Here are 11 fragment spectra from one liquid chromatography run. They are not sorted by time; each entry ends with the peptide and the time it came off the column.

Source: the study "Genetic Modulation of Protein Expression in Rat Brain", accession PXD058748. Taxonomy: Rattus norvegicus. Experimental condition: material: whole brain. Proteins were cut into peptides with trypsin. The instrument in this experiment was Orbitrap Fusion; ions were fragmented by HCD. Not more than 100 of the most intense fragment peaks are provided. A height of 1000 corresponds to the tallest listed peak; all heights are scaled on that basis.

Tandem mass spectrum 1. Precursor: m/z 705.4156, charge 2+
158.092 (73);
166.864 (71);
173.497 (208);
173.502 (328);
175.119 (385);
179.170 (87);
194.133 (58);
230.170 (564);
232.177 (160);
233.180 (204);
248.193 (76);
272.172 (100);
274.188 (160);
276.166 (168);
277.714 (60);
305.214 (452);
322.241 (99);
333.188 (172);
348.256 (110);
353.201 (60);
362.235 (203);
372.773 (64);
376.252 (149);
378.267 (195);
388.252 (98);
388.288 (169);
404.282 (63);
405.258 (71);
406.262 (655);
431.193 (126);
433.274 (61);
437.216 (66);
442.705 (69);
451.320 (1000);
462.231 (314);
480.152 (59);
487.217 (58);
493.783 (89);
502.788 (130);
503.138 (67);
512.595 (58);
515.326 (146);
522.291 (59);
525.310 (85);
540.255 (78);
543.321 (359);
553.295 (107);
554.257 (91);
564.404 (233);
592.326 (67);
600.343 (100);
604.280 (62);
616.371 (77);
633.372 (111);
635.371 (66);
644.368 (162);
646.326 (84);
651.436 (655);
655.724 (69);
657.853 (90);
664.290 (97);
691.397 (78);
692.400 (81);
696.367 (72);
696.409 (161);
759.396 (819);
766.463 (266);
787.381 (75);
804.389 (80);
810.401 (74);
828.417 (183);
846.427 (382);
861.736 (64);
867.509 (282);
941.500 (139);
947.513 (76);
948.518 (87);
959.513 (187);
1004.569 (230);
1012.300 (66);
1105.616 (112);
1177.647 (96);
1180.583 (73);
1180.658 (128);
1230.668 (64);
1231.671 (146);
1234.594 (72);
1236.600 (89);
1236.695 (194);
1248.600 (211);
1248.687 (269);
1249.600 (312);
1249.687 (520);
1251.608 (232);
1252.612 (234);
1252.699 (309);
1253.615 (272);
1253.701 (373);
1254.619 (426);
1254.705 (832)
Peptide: [TMTpro]-THTDSIK[TMTpro]
Conf.: confident
Identified fragments:
- 305.21: intact tag
- 378.27: a1+
- 406.26: b1+
- 451.32: y1+
- 493.78: y6-H2O++
- 502.79: y6++
- 515.33: a2+
- 525.31: b2-H2O+
- 543.32: b2+
- 564.40: y2+
- 616.37: a3+
- 644.37: b3+
- 651.44: y3+
- 696.41: prec-H2O++
- 759.40: b4+
- 766.46: y4+
- 828.42: b5-H2O+
- 846.43: b5+
- 867.51: y5+
- 941.50: b6-H2O+
- 959.51: b6+
- 1004.57: y6+
Retention time: 17.3 min

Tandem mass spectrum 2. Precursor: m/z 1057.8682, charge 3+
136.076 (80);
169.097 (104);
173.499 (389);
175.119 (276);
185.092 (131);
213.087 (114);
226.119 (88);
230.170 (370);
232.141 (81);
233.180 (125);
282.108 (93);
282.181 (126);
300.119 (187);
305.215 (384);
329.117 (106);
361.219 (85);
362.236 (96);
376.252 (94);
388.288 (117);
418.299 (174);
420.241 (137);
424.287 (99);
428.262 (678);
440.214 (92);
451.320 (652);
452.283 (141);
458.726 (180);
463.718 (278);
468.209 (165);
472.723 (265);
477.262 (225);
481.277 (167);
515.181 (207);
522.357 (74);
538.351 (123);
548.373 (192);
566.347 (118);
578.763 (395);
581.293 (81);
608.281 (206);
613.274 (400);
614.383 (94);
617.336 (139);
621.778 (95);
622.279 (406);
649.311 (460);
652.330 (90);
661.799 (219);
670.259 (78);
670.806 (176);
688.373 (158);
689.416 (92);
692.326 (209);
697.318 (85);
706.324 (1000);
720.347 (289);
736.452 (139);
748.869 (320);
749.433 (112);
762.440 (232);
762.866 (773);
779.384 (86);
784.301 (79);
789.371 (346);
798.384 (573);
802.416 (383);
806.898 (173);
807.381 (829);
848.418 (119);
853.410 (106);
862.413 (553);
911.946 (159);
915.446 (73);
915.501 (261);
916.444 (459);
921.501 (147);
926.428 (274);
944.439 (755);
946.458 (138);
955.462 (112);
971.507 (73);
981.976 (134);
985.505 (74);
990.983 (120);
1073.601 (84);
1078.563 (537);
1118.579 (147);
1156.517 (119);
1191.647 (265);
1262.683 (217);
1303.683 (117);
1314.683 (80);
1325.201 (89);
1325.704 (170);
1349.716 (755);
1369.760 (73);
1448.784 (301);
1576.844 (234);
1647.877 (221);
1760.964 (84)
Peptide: [TMTpro]-GDGDASHPDSPALAQVSALYINAQQVSR
Conf.: confident
Identified fragments:
- 136.08: imm. Y
- 169.10: internal PA
- 175.12: y1+
- 185.09: internal SP
- 213.09: internal PD
- 282.11: internal PDS-H2O
- 282.18: internal PAL
- 300.12: internal PDS
- 305.22: intact tag
- 361.22: y3+
- 362.24: b1+
- 463.72: b7-H2O++
- 468.21: internal PDSPA
- 472.72: b7++
- 477.26: b2+
- 481.28: internal PALAQ
- 578.76: b9++
- 581.29: internal PDSPAL
- 613.27: b10-H2O++
- 617.34: y5+
- 622.28: b10++
- 649.31: b4+
- 661.80: b11-H2O++
- 670.81: b11++
- 688.37: y6+
- 697.32: b12-H2O++
- 706.32: b12++
- 720.35: b5+
- 762.87: b13++
- 779.38: a6+
- 789.37: b6-H2O+
- 798.38: b14++
- 802.42: y7+
- 807.38: b6+
- 853.41: b15-H2O++
- 862.41: b15++
- 911.95: b16++
- 915.50: y8+
- 916.44: a7+
- 926.43: b7-H2O+
- 944.44: b7+
- 946.46: b17-H2O++
- 955.46: b17++
- 981.98: b18-H2O++
- 990.98: b18++
- 1078.56: y9+
- 1156.52: b9+
- 1191.65: y10+
- 1262.68: y11+
- 1349.72: y12+
- 1448.78: y13+
- 1576.84: y14+
- 1647.88: y15+
- 1760.96: y16+
Retention time: 87.8 min

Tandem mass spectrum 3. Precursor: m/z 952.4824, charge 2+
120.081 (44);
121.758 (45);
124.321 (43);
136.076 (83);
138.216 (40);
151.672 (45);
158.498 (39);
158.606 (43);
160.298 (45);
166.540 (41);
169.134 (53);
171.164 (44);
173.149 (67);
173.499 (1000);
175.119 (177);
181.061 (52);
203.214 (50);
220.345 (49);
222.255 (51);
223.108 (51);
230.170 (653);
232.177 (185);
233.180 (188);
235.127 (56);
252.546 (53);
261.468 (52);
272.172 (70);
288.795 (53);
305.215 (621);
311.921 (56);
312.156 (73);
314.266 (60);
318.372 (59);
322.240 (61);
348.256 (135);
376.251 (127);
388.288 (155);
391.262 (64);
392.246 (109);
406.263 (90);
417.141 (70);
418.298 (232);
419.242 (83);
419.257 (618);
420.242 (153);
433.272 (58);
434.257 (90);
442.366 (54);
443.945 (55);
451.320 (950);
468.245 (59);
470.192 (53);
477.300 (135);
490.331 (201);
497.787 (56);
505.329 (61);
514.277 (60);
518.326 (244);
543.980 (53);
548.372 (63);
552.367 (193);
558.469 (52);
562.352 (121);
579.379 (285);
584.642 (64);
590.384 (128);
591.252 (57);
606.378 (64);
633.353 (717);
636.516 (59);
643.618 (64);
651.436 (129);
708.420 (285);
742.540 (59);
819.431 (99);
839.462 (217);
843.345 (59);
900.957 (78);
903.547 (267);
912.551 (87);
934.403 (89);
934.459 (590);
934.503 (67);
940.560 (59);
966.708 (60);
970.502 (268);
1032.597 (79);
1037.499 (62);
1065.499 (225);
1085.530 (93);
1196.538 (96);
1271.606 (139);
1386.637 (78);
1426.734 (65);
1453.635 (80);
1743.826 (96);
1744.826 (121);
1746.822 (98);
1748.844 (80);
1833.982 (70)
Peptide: [TMTpro]-NVDWDMMEQK[TMTpro]
Conf.: confident
Identified fragments:
- 305.22: intact tag
- 391.26: a1+
- 417.14: internal DWD
- 419.26: b1+
- 451.32: y1+
- 490.33: a2+
- 518.33: b2+
- 562.35: y2-NH3+
- 579.38: y2+
- 633.35: b3+
- 708.42: y3+
- 819.43: b4+
- 839.46: y4+
- 934.46: b5+
- 970.50: y5+
- 1037.50: a6+
- 1065.50: b6+
- 1085.53: y6+
- 1196.54: b7+
- 1271.61: y7+
- 1386.64: y8+
- 1453.64: b9+
Retention time: 72.1 min

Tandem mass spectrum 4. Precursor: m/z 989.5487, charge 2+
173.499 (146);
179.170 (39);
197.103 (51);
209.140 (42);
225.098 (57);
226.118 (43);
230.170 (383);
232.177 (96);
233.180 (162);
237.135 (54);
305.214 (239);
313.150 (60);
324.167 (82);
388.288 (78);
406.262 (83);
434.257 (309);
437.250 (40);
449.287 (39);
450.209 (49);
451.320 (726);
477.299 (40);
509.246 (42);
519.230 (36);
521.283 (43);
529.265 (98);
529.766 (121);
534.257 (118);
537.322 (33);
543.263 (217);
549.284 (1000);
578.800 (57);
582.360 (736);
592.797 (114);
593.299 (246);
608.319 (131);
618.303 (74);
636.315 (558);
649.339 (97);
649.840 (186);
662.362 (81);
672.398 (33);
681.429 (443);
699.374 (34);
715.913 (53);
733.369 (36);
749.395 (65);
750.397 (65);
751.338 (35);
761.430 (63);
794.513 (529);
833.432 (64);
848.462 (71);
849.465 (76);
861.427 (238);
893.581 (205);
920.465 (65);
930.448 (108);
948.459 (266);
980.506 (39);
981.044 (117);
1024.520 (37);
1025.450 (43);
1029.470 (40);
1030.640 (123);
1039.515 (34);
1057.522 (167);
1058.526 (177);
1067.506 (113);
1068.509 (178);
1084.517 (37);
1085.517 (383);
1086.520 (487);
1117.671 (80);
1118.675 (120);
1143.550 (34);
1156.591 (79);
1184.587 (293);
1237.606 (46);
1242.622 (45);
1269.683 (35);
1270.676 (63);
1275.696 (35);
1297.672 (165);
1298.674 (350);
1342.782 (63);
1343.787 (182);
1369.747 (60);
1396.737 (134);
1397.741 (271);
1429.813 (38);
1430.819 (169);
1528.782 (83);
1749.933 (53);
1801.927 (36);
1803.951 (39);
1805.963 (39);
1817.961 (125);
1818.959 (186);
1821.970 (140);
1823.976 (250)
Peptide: [TMTpro]-EDSPQSHVLVMK[TMTpro]
Conf.: confident
Identified fragments:
- 197.10: internal SH-CO
- 209.14: internal HV-CO
- 225.10: internal SH
- 226.12: internal PQ
- 237.14: internal HV
- 305.21: intact tag
- 313.15: internal SPQ
- 324.17: internal SHV
- 406.26: a1+
- 434.26: b1+
- 437.25: internal SHVL
- 449.29: internal HVLV
- 450.21: internal PQSH
- 451.32: y1+
- 534.26: b7-H2O++
- 543.26: b7++
- 549.28: b2+
- 582.36: y2+
- 592.80: b8++
- 608.32: a3+
- 618.30: b3-H2O+
- 636.32: b3+
- 649.34: b9++
- 662.36: internal PQSHVL
- 681.43: y3+
- 733.37: b4+
- 794.51: y4+
- 833.43: a5+
- 861.43: b5+
- 893.58: y5+
- 920.47: a6+
- 930.45: b6-H2O+
- 948.46: b6+
- 981.04: prec-NH3++
- 1030.64: y6+
- 1057.52: a7+
- 1058.53: a7+ 13C
- 1067.51: b7-H2O+
- 1085.52: b7+
- 1086.52: b7+ 13C
- 1117.67: y7+
- 1156.59: a8+
- 1184.59: b8+
- 1269.68: a9+
- 1297.67: b9+
- 1342.78: y9+
- 1396.74: b10+
- 1429.81: y10+
Retention time: 43.0 min

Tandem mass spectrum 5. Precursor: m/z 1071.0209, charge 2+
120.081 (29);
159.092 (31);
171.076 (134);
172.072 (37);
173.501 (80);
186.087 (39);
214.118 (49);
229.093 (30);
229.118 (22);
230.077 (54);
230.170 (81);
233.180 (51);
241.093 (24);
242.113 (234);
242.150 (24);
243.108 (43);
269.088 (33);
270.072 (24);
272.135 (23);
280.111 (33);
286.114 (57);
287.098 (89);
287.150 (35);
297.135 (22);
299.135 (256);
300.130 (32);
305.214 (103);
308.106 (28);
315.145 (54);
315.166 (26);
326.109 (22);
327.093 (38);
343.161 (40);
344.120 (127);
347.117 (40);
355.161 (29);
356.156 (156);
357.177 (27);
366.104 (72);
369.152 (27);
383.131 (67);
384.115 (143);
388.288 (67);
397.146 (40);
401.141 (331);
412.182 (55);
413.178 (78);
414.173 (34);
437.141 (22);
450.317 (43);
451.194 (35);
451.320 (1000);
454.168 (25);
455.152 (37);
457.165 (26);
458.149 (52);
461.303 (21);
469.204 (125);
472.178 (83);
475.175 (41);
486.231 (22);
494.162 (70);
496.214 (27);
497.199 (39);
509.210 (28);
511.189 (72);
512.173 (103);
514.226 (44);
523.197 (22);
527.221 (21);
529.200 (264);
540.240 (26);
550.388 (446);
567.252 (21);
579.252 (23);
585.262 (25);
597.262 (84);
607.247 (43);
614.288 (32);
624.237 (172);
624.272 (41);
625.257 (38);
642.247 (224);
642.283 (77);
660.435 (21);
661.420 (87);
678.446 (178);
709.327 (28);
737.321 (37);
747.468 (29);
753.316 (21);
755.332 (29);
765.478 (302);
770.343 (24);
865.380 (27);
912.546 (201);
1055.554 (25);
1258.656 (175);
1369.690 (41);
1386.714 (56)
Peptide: [Acetyl]-AGAGGGNDIQWC[Carbamidomethyl]FSQVK[TMTpro]
Conf.: confident
Identified fragments:
- 120.08: imm. F
- 159.09: imm. W
- 171.08: b2+
- 172.07: internal GN
- 186.09: internal GAG
- 214.12: a3+
- 229.09: internal GGN
- 229.12: internal DI
- 230.08: internal ND
- 242.11: b3+
- 242.15: internal IQ
- 243.11: internal GAGG
- 280.11: internal C[Carbamidomethyl]F-CO
- 286.11: internal GGGN
- 287.10: internal GND
- 287.15: internal QW-CO
- 299.14: b4+
- 305.21: intact tag
- 308.11: internal C[Carbamidomethyl]F
- 315.15: internal QW
- 315.17: internal SQV
- 343.16: internal NDI
- 344.12: internal GGND
- 347.12: internal WC[Carbamidomethyl]
- 356.16: b5+
- 357.18: internal DIQ
- 413.18: b6+
- 451.32: y1+
- 475.18: internal QWC[Carbamidomethyl]
- 509.21: b7-H2O+
- 523.20: internal C[Carbamidomethyl]FSQ
- 527.22: b7+
- 550.39: y2+
- 624.24: b8-H2O+
- 642.25: b8+
- 660.44: y3-H2O+
- 661.42: y3-NH3+
- 678.45: y3+
- 737.32: b9-H2O+
- 747.47: y4-H2O+
- 755.33: b9+
- 765.48: y4+
- 865.38: b10-H2O+
- 912.55: y5+
- 1055.55: y6-NH3+
- 1258.66: y7+
- 1369.69: y8-NH3+
- 1386.71: y8+
Retention time: 83.7 min

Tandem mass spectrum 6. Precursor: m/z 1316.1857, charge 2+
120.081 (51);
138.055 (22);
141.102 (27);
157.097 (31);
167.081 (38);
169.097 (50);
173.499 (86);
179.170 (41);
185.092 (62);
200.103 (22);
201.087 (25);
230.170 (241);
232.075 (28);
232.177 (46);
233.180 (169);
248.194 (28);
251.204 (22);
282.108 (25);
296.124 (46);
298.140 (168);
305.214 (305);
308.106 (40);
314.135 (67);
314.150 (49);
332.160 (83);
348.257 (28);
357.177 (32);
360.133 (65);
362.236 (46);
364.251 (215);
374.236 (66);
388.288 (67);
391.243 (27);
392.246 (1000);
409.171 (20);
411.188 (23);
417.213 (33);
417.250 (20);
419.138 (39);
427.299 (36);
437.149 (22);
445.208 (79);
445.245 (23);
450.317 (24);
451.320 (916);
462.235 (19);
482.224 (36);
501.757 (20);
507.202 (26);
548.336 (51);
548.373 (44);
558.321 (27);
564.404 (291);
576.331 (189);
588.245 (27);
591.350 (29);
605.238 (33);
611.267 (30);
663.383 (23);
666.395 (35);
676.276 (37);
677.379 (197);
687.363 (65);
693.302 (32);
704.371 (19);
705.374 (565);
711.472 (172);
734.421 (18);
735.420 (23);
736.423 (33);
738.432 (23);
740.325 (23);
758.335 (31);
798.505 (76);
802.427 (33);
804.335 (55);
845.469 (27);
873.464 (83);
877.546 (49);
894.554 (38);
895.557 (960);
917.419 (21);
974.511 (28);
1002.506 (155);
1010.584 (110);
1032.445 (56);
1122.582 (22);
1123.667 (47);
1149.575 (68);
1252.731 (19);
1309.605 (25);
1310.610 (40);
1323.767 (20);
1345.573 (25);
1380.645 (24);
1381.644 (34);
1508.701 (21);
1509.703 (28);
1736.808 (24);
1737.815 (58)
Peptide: [TMTpro]-SPSEPAEFC[Carbamidomethyl]AQLDPSFIK[TMTpro]
Conf.: confident
Identified fragments:
- 120.08: imm. F
- 141.10: internal PA-CO
- 157.10: internal PS-CO
- 167.08: internal PS-H2O
- 169.10: internal PA
- 185.09: internal PS
- 200.10: internal AQ
- 201.09: internal AE
- 232.08: internal C[Carbamidomethyl]A
- 296.12: internal PSE-H2O
- 298.14: internal EPA
- 305.21: intact tag
- 308.11: internal FC[Carbamidomethyl]
- 314.14: internal PSE
- 314.15: internal PSF-H2O
- 332.16: internal PSF
- 357.18: internal QLD
- 360.13: internal C[Carbamidomethyl]AQ
- 364.25: a1+
- 392.25: b1+
- 411.19: internal PSEP
- 419.14: internal EFC[Carbamidomethyl]-H2O
- 437.15: internal EFC[Carbamidomethyl]
- 445.21: internal PAEF
- 445.25: internal PSFI
- 451.32: y1+
- 482.22: internal PSEPA
- 507.20: internal FC[Carbamidomethyl]AQ
- 548.34: a3+
- 558.32: b3-H2O+
- 564.40: y2+
- 576.33: b3+
- 605.24: internal PAEFC[Carbamidomethyl]
- 611.27: internal PSEPAE
- 676.28: internal PAEFC[Carbamidomethyl]A
- 677.38: a4+
- 687.36: b4-H2O+
- 705.37: b4+
- 711.47: y3+
- 798.51: y4+
- 802.43: b5+
- 845.47: a6+
- 873.46: b6+
- 877.55: y5-H2O+
- 895.56: y5+
- 974.51: a7+
- 1002.51: b7+
- 1010.58: y6+
- 1123.67: y7+
- 1149.58: b8+
- 1309.61: b9+
- 1310.61: b9+ 13C
- 1380.65: b10+
- 1381.64: b10+ 13C
- 1508.70: b11+
- 1509.70: b11+ 13C
- 1736.81: b13+
Retention time: 90.0 min

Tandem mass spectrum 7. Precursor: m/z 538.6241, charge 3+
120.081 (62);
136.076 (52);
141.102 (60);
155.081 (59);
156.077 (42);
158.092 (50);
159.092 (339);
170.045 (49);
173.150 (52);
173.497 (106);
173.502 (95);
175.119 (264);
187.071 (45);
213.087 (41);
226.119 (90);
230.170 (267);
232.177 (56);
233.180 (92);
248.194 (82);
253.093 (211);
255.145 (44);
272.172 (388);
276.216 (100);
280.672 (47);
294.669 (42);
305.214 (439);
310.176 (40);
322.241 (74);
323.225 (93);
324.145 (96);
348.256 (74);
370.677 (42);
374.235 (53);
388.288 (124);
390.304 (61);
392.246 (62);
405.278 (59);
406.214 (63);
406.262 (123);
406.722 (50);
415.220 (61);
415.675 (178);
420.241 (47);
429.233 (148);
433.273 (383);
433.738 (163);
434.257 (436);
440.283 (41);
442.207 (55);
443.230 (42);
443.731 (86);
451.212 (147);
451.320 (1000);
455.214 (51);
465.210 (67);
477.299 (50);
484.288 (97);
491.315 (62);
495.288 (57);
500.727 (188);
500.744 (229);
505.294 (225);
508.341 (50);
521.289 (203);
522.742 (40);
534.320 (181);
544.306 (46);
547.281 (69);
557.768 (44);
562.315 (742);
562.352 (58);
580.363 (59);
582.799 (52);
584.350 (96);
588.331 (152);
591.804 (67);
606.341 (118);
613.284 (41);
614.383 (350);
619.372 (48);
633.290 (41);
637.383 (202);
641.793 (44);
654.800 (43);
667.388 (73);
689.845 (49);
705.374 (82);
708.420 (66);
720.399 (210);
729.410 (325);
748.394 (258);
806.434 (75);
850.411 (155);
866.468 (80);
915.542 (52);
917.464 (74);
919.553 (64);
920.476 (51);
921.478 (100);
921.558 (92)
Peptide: [TMTpro]-QEWHDYK[TMTpro]
Conf.: confident
Identified fragments:
- 136.08: imm. Y
- 159.09: imm. W
- 305.21: intact tag
- 405.28: a1+
- 433.27: b1+
- 433.74: y4++
- 443.23: b4++
- 451.32: y1+
- 500.74: b5++
- 534.32: a2+
- 544.31: b2-H2O+
- 562.32: b2+
- 614.38: y2+
- 720.40: a3+
- 729.41: y3+
- 748.39: b3+
- 866.47: y4+
Retention time: 31.6 min

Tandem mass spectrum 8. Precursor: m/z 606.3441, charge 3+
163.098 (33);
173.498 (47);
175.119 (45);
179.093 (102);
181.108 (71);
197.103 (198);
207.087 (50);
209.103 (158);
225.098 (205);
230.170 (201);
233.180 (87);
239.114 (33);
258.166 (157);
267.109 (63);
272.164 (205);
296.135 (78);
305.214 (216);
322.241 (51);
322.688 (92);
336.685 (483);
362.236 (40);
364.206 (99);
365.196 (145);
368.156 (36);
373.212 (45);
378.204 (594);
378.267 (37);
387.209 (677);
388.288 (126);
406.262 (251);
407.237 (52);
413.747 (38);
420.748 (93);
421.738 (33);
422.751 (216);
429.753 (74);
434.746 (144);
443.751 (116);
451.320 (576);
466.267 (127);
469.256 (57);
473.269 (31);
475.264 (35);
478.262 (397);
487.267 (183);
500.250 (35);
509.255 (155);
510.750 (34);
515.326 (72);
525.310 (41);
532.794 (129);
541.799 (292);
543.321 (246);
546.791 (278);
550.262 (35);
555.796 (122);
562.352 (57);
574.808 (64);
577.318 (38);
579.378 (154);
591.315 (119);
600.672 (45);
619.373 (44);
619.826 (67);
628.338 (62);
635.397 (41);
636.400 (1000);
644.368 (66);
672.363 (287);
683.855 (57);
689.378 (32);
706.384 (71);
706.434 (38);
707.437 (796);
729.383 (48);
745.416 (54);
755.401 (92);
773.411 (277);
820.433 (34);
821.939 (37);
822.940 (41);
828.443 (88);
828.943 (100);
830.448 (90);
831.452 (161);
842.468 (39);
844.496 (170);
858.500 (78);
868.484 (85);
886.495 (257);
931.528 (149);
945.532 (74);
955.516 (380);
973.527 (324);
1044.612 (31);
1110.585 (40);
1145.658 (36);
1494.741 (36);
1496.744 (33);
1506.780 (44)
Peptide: [TMTpro]-THETLSHAGQK[TMTpro]
Conf.: confident
Identified fragments:
- 181.11: internal HA-CO
- 197.10: internal SH-CO
- 207.09: internal SH-H2O
- 209.10: internal HA
- 225.10: internal SH
- 239.11: internal HE-CO
- 267.11: internal HE
- 272.16: b2++
- 296.14: internal SHA
- 305.21: intact tag
- 336.69: b3++
- 368.16: internal HET
- 378.20: b4-H2O++
- 378.27: a1+
- 387.21: b4++
- 406.26: b1+
- 422.75: y5++
- 434.75: b5-H2O++
- 443.75: b5++
- 451.32: y1+
- 466.27: y6++
- 478.26: b6-H2O++
- 487.27: b6++
- 515.33: a2+
- 525.31: b2-H2O+
- 543.32: b2+
- 546.79: b7-H2O++
- 555.80: b7++
- 562.35: y2-NH3+
- 579.38: y2+
- 591.32: b8++
- 600.67: prec-NH3+++
- 619.37: y3-NH3+
- 619.83: b9++
- 636.40: y3+
- 644.37: a3+
- 672.36: b3+
- 683.86: b10++
- 706.38: y10++
- 707.44: y4+
- 745.42: a4+
- 755.40: b4-H2O+
- 773.41: b4+
- 844.50: y5+
- 858.50: a5+
- 868.48: b5-H2O+
- 886.50: b5+
- 931.53: y6+
- 945.53: a6+
- 955.52: b6-H2O+
- 973.53: b6+
- 1044.61: y7+
- 1110.59: b7+
- 1145.66: y8+
Retention time: 15.1 min

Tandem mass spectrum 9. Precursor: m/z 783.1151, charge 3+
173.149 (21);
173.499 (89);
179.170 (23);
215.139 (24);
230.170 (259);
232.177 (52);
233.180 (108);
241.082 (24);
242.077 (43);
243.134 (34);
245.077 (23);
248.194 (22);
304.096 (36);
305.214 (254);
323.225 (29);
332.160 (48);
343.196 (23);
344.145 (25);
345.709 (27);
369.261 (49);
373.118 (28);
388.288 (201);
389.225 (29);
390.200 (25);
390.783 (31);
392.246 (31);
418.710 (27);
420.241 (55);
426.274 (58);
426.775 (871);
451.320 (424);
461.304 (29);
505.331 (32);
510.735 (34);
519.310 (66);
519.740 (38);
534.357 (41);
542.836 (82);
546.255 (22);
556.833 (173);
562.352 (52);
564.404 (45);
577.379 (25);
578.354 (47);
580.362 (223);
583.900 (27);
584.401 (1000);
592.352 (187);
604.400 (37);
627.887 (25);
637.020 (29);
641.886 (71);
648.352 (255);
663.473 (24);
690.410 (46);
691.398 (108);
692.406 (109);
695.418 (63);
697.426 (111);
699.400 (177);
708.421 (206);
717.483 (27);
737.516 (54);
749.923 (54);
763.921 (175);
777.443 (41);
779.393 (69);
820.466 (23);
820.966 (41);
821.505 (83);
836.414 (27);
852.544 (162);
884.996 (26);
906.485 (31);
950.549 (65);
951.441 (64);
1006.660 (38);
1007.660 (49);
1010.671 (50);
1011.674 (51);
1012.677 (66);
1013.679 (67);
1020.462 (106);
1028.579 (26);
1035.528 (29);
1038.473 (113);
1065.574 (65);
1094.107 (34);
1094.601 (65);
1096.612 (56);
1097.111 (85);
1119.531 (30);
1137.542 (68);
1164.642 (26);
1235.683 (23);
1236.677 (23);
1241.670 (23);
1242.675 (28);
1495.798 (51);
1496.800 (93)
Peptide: [TMTpro]-K[TMTpro]DPYAVDEIQEK[TMTpro]
Conf.: confident
Identified fragments:
- 305.21: intact tag
- 332.16: internal PYA
- 344.15: internal VDE
- 345.71: y3-H2O++
- 369.26: b1++
- 426.78: b2++
- 451.32: y1+
- 546.26: internal PYAVD
- 556.83: b4++
- 562.35: y2-H2O+
- 580.36: y2+
- 592.35: b5++
- 641.89: b6++
- 690.41: y3-H2O+
- 691.40: y3-NH3+
- 699.40: b7++
- 708.42: y3+
- 737.52: b1+
- 763.92: b8++
- 777.44: prec-NH3+++
- 820.47: b9++
- 820.97: b9++ 13C
- 821.51: y4+
- 852.54: b2+
- 950.55: y5+
- 1065.57: y6+
- 1164.64: y7+
- 1235.68: y8+
- 1236.68: y8+ 13C
- 1495.80: y10+
Retention time: 51.2 min

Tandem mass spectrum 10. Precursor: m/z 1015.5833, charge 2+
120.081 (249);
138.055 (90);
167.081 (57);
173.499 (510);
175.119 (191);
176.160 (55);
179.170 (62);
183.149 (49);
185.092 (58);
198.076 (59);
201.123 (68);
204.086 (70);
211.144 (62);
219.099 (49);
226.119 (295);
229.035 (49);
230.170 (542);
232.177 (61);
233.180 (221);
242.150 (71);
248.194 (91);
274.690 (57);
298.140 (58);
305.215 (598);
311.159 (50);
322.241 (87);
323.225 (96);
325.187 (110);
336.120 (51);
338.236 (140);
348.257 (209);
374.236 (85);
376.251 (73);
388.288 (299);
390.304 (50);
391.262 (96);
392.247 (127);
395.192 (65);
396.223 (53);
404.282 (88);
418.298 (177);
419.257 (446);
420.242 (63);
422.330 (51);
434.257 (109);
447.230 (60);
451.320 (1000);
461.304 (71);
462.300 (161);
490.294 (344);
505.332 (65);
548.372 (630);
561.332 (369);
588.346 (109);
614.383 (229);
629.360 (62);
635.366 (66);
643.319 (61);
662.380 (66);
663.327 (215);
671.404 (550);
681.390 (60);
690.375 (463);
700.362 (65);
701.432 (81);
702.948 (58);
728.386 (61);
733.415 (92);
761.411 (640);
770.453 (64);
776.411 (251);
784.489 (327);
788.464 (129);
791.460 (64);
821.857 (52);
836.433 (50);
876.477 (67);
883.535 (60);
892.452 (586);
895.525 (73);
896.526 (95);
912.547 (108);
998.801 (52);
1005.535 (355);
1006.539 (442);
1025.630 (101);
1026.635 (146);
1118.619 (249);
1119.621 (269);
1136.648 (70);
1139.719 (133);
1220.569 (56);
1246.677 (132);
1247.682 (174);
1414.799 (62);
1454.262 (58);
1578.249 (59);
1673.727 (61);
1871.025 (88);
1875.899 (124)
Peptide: [TMTpro]-NAAEAMLLQLGYK[TMTpro]
Conf.: confident
Identified fragments:
- 305.22: intact tag
- 391.26: a1+
- 419.26: b1+
- 451.32: y1+
- 462.30: a2+
- 490.29: b2+
- 561.33: b3+
- 614.38: y2+
- 662.38: a4+
- 671.40: y3+
- 690.38: b4+
- 733.42: a5+
- 761.41: b5+
- 784.49: y4+
- 892.45: b6+
- 895.53: y5-NH3+
- 912.55: y5+
- 1005.54: b7+
- 1006.54: b7+ 13C
- 1025.63: y6+
- 1118.62: b8+
- 1119.62: b8+ 13C
- 1246.68: b9+
- 1247.68: b9+ 13C
Retention time: 94.8 min

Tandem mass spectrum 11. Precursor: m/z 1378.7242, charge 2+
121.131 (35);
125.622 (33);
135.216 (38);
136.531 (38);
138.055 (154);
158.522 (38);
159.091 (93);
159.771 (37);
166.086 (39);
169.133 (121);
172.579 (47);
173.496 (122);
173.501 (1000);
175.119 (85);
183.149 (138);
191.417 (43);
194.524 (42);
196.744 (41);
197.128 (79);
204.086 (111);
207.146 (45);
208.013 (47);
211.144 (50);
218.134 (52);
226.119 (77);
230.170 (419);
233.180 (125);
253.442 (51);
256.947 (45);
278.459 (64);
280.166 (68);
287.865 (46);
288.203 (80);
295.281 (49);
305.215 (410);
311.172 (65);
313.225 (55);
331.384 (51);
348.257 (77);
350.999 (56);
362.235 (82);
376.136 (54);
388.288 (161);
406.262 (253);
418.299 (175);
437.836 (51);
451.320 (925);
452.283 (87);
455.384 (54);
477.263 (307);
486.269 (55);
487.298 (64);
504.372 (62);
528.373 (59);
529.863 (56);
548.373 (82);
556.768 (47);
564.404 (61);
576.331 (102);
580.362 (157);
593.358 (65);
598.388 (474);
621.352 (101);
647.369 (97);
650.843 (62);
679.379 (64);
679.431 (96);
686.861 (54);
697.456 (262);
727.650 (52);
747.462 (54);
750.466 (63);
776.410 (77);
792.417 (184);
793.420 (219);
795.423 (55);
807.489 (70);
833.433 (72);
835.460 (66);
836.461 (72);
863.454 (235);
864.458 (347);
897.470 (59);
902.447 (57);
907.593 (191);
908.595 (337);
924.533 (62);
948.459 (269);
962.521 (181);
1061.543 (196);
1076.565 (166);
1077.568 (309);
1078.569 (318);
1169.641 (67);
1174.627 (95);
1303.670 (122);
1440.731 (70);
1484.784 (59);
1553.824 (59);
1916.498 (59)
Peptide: [TMTpro]-GDVAEGDLIEHFSQFGAVEK[TMTpro]
Conf.: confident
Identified fragments:
- 305.22: intact tag
- 362.24: b1+
- 451.32: y1+
- 477.26: b2+
- 576.33: b3+
- 580.36: y2+
- 647.37: b4+
- 679.43: y3+
- 750.47: y4+
- 776.41: b5+
- 807.49: y5+
- 833.43: b6+
- 948.46: b7+
- 1061.54: b8+
- 1169.64: y8+
- 1174.63: b9+
- 1303.67: b10+
- 1440.73: b11+
Retention time: 91.9 min